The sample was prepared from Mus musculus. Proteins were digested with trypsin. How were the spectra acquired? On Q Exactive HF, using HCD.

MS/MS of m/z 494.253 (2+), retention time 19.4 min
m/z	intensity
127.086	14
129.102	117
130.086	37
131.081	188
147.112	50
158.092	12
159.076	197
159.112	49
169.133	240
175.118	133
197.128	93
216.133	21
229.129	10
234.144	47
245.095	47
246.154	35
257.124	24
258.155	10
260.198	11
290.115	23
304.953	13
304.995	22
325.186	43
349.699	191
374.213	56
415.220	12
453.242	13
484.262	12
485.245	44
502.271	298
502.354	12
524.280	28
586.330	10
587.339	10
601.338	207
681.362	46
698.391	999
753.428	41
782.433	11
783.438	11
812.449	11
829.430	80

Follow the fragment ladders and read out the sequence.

The precursor at m/z 494.253 with charge 2+ has a neutral mass of 986.491 Da.

The y series is read from the C-terminus and starts from water plus a proton (19.018):
y1 175.118: +156.100 = R
y2 246.154: +71.036 = A
y3 374.213: +128.059 = Q
y4 502.271: +128.058 = Q
y5 601.338: +99.067 = V
y6 698.391: +97.053 = P
y7 829.430: +131.039 = M
From the last y ion to the intact peptide (MH+): 158.07 = a gap consistent with A + S, or G + T

b-ion series, N-terminus onward, starting at 1.007 (a proton):
b2 159.076: +158.069 = a gap consistent with A + S, or G + T
b3 290.115: +131.039 = M

What the steps support is {158.069}MPVQQAR; they leave the rest open.

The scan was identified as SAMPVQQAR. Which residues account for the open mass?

158.069 Da is SA, whose residues add up to 158.069.
Calculated mass 986.497 Da; observed 986.491 Da.

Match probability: 0.99
Fragment matches: a2 (131.081), y1-NH3 (158.092), b2 (159.076), int PV-CO (169.133), y1 (175.118), int PV (197.128), y2-NH3 (229.129), y2 (246.154), int QQ (257.124), b3 (290.115), int PVQ (325.186), y6 2+ (349.699), y3 (374.213), y7 2+ (415.220), int PVQQ (453.242), y4-H2O (484.262), p-H2O 2+ (485.245), y4 (502.271), int PVQQA (524.280), y5 (601.338), y6-NH3 (681.362), y6 (698.391), y7 (829.430)